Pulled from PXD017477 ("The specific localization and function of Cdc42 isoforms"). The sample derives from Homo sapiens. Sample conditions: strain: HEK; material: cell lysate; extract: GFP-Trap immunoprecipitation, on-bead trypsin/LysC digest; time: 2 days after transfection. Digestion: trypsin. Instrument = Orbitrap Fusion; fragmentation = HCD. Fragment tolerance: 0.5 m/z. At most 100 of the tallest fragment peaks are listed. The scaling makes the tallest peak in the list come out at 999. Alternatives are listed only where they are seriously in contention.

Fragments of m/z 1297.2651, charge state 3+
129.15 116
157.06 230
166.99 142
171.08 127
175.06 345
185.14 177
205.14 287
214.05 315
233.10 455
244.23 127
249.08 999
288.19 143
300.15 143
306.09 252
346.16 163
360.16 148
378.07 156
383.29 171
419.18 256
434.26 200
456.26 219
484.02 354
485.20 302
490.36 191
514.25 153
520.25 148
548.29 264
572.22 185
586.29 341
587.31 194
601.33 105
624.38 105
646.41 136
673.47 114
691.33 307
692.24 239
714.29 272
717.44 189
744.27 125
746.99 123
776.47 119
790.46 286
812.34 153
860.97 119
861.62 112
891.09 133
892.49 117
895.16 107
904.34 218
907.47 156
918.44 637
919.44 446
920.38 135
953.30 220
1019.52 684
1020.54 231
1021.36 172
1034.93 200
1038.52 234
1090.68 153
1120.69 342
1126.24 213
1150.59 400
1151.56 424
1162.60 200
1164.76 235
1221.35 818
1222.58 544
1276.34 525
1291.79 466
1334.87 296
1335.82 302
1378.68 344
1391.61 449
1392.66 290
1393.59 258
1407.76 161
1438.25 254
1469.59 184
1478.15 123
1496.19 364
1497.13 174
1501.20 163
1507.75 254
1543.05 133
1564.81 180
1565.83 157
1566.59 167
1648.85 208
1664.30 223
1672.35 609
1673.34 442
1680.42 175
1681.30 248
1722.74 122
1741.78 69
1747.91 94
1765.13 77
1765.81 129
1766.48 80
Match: TMIGEPMNFVHLTHIGSGEM(+15.99)GAGDGLAMTGAVQEQMR - uncertain; or TM(+15.99)IGEPMNFVHLTHIGSGEMGAGDGLAMTGAVQEQMR - outside chance; or TMIGEPM(+15.99)NFVHLTHIGSGEMGAGDGLAMTGAVQEQMR - outside chance
Protein match: CDC42 small effector protein 1 (CDC42SE1, Q9NRR8)
Position in protein: 28-64
Organism: Homo sapiens
Precursor neutral mass: 3888.773 Da
Labelled peaks (first sequence): 157.06 (y1-H2O+); 175.06 (y1+); 205.14 (a2+); 233.10 (b2+); 288.19 (y2-H2O+); 306.09 (y2+); 346.16 (b3+); 434.26 (y3+); 514.25 (b5-H2O+); 601.33 (a6+); 691.33 (y5+); 776.47 (b22+++); 790.46 (y6+); 861.62 (y7+ or b15++); 918.44 (y8+); 919.44 (y8+ isotope); 1019.52 (y9+); 1020.54 (y9+ isotope); 1150.59 (y10+); 1221.35 (y11+); 1334.87 (y12+ or b26++); 1391.61 (y13+); 1392.66 (y13+ isotope); 1664.30 (b33++)